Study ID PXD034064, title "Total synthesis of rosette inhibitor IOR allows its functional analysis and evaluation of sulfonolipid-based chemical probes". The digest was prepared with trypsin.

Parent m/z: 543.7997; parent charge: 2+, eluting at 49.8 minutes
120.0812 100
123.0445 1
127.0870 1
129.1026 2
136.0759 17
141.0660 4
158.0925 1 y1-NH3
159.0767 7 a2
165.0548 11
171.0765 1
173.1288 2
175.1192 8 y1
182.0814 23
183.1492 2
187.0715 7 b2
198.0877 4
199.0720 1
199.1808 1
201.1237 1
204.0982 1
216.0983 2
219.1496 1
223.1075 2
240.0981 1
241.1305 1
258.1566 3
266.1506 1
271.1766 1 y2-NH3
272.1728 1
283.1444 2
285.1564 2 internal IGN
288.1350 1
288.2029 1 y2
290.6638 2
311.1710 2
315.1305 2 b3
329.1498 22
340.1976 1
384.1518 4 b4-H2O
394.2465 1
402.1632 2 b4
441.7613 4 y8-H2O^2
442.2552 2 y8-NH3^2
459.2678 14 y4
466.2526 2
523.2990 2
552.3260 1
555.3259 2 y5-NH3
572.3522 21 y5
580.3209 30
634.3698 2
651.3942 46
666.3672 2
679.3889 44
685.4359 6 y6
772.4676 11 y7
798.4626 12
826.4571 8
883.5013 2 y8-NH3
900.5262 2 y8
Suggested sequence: GEQSIIGNLR 99%
Chemical formula: C45H79N15O16 | Calculated monoisotopic mass: 1085.5829 Da | Precursor mass error: +1.8 ppm | Intensity explained: 21% | Measured neutral mass: 1085.585 Da